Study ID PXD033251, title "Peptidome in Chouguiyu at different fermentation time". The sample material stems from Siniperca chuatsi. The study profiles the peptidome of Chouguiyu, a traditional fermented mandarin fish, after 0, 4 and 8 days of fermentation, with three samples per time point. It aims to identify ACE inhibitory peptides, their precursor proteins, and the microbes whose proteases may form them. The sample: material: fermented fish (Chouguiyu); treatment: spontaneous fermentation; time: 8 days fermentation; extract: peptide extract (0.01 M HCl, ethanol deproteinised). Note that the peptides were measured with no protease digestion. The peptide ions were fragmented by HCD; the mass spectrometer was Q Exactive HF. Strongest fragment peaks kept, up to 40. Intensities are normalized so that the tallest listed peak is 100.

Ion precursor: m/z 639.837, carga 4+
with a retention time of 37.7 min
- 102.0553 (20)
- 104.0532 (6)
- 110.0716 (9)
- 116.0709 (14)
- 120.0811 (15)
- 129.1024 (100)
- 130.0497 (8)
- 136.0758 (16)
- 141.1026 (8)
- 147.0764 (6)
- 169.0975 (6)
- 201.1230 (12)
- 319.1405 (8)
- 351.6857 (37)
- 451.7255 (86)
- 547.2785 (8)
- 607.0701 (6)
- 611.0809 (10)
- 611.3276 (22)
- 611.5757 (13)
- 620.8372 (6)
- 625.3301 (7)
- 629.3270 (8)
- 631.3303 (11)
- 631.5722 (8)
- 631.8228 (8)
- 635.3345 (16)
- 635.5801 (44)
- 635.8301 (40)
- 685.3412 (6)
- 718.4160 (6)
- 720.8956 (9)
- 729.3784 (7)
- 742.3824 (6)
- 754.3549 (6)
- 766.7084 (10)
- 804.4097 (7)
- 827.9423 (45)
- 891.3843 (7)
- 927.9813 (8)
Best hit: KLESRVRELEAEVDAEQRRGAD
Confidence: 0.60
Next best: something unlisted (0.40)
Precursor neutral mass: 2555.319 Da
Identified fragments:
102.0553,imm(E)
351.6857,y6^2
451.7255,y8^2
547.2785,y19^4
635.3345,parent-H2O^4
635.5801,parent-NH3^4
635.8301,parent-NH3^4 13C
685.3412,y6-NH3
720.8956,b12^2
827.9423,b14^2
927.9813,b16^2